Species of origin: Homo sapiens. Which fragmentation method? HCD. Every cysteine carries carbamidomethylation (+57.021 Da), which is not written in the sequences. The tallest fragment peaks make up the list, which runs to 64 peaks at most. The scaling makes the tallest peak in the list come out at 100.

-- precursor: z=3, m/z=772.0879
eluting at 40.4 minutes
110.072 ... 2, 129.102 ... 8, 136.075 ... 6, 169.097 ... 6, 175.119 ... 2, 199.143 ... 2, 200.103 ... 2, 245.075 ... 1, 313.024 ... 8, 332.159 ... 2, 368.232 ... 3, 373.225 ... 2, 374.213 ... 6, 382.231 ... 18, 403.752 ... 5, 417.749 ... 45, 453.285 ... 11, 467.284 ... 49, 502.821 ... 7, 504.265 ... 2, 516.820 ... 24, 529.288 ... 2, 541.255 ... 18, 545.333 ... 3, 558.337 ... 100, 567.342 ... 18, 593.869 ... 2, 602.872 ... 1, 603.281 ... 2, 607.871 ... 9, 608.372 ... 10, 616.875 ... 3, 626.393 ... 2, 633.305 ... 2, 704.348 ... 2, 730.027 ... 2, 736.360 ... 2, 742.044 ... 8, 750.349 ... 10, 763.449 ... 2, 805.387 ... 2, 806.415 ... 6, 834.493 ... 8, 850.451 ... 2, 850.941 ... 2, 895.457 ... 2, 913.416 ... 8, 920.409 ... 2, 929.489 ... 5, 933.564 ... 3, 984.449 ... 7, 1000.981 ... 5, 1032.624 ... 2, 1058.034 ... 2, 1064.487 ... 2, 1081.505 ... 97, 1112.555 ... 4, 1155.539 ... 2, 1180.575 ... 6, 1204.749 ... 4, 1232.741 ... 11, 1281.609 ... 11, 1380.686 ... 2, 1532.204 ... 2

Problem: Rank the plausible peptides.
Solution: LGKKVTHAVVTVPAYFNDAQR
ID confidence: probable, 90%
Not ruled out: none

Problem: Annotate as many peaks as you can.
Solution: imm. H = 110.072, imm. Y = 136.075, y1+ = 175.119, PAY internal = 332.159, y3+ = 374.213, y9++ = 541.255, y5+ = 603.281, b12-H2O++ = 608.372, y6+ = 750.349, y7+ = 913.416, y8+ = 984.449, y9-NH3+ = 1064.487, y9+ = 1081.505, y10+ = 1180.575, y11+ = 1281.609, y12+ = 1380.686